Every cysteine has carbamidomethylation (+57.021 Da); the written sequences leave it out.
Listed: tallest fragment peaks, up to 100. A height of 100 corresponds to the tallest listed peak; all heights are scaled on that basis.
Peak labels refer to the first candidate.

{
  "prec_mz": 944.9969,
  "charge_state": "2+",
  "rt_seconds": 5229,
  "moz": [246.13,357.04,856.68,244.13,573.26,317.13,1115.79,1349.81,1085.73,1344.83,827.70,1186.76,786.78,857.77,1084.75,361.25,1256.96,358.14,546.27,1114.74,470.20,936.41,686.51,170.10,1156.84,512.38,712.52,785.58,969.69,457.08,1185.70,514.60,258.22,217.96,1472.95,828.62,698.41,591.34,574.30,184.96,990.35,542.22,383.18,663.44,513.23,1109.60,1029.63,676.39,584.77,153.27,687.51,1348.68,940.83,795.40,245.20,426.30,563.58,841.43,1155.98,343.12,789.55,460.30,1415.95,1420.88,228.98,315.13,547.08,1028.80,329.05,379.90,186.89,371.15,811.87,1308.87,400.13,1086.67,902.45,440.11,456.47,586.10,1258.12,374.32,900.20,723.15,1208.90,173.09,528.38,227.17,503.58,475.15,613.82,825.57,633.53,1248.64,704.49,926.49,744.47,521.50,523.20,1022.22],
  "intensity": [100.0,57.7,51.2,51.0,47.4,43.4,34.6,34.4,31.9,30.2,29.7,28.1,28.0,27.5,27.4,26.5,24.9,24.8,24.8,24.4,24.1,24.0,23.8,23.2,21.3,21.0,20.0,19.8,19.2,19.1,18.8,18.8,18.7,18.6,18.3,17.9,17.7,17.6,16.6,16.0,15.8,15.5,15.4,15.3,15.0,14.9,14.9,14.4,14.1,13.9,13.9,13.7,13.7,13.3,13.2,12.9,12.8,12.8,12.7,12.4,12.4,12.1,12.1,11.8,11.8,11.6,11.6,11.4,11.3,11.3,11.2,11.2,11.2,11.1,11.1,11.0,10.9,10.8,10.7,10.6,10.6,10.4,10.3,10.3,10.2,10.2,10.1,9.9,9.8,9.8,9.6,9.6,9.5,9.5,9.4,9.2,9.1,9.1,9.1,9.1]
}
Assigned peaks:
- 361.25: y3 +DAR
- 460.30: y4 +V
- 573.26: y5 +L
- 686.51: y6 +I
- 785.58: y7 +V
- 856.68: y8 +A
- 969.69: y9 +L
- 1084.75: y10 +D
- 1256.96: y12 +TA
- 317.13: b3 +NMA
- 475.15: b5 +TG
- 546.27: b6 +A
- 400.13: b4-18
- 528.38: b6-18
- 902.45: b10-18
- 1185.70: b13-18
- 246.13: y2 or b2
- 547.08: b6 isotope
- 574.30: y5 isotope
- 687.51: y6 isotope
- 857.77: y8 isotope
- 1258.12: y12 isotope
ID: NMATGASTADLAVILVDAR
Est. probability: 0.99
Modified residues: none | Chemical formula: C79H137N23O28S | Mass error: +3.6 ppm | Share of listed intensity explained: 30% | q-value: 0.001 | From protein: Sulfate adenylyltransferase subunit 1 (cysN, A9W4X1) | Position in protein: 120-138 | Taxon: Methylorubrum extorquens | Neutral mass: 1887.979 Da

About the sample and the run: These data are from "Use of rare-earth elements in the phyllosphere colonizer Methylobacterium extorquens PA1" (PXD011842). Species sampled: Methylorubrum extorquens PA1. Conditions of this sample: strain: PA1; material: bacterial cells. Digestion: trypsin. The fragmentation method was HCD, and the measurements were made on Orbitrap Fusion. Expect fragment mass errors of up to 0.5 m/z.